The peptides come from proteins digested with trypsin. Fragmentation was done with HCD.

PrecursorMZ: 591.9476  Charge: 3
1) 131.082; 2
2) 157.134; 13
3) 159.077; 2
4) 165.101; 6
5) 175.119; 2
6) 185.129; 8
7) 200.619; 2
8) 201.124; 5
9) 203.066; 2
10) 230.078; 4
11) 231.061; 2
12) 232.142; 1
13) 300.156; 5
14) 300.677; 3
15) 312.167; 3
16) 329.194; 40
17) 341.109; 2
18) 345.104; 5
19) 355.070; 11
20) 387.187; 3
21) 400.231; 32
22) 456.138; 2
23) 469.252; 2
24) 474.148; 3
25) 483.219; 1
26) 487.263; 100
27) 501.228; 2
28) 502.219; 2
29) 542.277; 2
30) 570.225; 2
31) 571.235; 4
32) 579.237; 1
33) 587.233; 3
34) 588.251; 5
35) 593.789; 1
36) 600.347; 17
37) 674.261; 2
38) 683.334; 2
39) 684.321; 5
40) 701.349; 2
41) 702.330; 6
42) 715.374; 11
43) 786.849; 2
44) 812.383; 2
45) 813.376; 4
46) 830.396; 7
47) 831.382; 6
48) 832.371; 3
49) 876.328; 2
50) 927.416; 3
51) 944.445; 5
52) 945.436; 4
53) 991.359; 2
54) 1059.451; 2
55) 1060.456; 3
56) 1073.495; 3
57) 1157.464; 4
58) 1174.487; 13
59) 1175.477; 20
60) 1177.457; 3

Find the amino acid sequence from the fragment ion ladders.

The 3+ precursor at m/z 591.9476 corresponds to a neutral mass of 1772.821 Da.

y ions read from the C-terminal end; the starting point is water plus a proton (19.018):
y1 175.119: +156.101 = R
y2 232.142: +57.023 = G
y3 329.194: +97.052 = P
y4 400.231: +71.037 = A
y5 487.263: +87.032 = S
y6 600.347: +113.084 = L/I
y7 715.374: +115.027 = D
y? 1073.495: +358.121 = a stretch of undetermined residues
From the last y ion to the whole peptide (MH+): 700.33 = a stretch of undetermined residues

For the b series, read from the N-terminus and start from a proton (1.007):
b2 185.129: +184.122 = possibly A + L/I
b3 300.156: +115.027 = D
b4 387.187: +87.031 = S
b5 501.228: +114.041 = N
b7 701.349: +200.121 = possibly L/I + S, or T + V
b8 830.396: +129.047 = E
b10 1059.451: +229.055 = possibly D + N
b11 1174.487: +115.036 = D

Partial sequence: {184.122}DSN{200.121}E{229.055}DLSAPGR. L is written for L/I.

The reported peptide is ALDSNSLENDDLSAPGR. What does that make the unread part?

The gap of 184.122 is AL, calculated 184.121.
The gap of 200.121 is SL, calculated 200.116.
The gap of 229.055 is ND, calculated 229.070.
The peptide's calculated mass is 1772.818 Da.

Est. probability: 0.99
Interpreted peaks: 131.08: internal SA-CO, 157.13: a2, 159.08: internal SA, 165.10: y3(2+), 175.12: y1, 185.13: b2, 200.62: y4(2+), 201.12: internal SL, 203.07: internal DS, 230.08: internal ND, 231.06: internal DD, 232.14: y2, 300.16: b3, 300.68: y6(2+), 312.17: y3-NH3, 329.19: y3, 345.10: internal NDD, 387.19: b4, 400.23: y4, 469.25: y5-H2O, 474.15: internal ENDD, 483.22: b5-H2O, 487.26: y5, 501.23: b5, 571.24: b6-NH3, 593.79: y11(2+), 600.35: y6, 683.33: b7-H2O, 684.32: b7-NH3, 701.35: b7, 715.37: y7, 786.85: y15-NH3(2+), 812.38: b8-H2O, 830.40: b8, 1059.45: b10, 1073.50: y10, 1157.46: b11-NH3, 1174.49: b11